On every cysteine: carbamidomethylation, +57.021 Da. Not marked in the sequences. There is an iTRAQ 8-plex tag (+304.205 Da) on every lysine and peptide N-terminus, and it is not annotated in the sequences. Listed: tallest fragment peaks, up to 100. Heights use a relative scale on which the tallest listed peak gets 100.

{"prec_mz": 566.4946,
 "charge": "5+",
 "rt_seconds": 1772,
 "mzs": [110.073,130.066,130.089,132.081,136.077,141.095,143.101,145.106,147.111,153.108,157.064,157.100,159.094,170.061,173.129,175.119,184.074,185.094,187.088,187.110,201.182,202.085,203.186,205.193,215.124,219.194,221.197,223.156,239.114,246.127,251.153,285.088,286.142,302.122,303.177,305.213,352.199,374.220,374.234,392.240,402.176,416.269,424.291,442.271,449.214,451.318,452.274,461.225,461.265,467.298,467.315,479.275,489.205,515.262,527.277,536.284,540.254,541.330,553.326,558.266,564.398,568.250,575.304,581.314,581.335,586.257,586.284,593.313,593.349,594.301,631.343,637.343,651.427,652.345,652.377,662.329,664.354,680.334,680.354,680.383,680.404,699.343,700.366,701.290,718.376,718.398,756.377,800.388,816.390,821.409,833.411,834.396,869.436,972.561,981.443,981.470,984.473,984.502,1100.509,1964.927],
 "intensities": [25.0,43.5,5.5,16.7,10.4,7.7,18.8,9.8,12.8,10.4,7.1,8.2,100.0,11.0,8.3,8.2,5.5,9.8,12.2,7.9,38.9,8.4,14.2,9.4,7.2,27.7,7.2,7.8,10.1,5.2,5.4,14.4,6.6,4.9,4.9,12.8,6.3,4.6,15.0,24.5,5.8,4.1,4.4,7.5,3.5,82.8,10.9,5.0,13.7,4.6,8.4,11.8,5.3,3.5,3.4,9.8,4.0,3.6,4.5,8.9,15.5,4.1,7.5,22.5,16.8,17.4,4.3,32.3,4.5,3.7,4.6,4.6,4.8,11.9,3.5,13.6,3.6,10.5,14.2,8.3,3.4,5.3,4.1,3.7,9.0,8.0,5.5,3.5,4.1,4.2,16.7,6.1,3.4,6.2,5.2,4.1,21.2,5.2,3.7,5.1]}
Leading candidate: SSNSWDPSYTHIGIDVNSIK
ID confidence: 0.90
Runners-up: none
Molecular formula: C111[13C]14H194N32[15N]2O40; Share of listed intensity explained: 39%; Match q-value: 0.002; Protein match: Legume lectin domain-containing protein (Ahy_A09g041451, A0A445BCT0); Location: 158-177; Protein's organism: Arachis hypogaea; Neutral mass: 2827.437 Da
Annotated peaks: 110.073 imm H; 136.077 imm Y; 159.094 imm W; 305.213 cleaved tag; 352.199 internal-THI; 374.234 y4-H2O++; 392.240 b1; 402.176 internal-YTH; 451.318 y1; 461.265 b2-H2O; 479.275 b2; 489.205 internal-SYTH; 515.262 internal-YTHI; 564.398 y2; 575.304 b3-H2O; 586.257 internal-PSYTH; 593.313 b3; 651.427 y3; 662.329 b4-H2O; 680.354 b4; 699.343 internal-PSYTHI; 981.470 b6; 1964.927 b15

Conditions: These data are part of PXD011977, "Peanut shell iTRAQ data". Origin (species): Arachis hypogaea. The sample: run type: fraction series; material: shell; extract: high-pH reversed-phase peptide fraction; itraq channels: mixed treatment conditions. Digestion: trypsin. Instrument = TripleTOF 5600.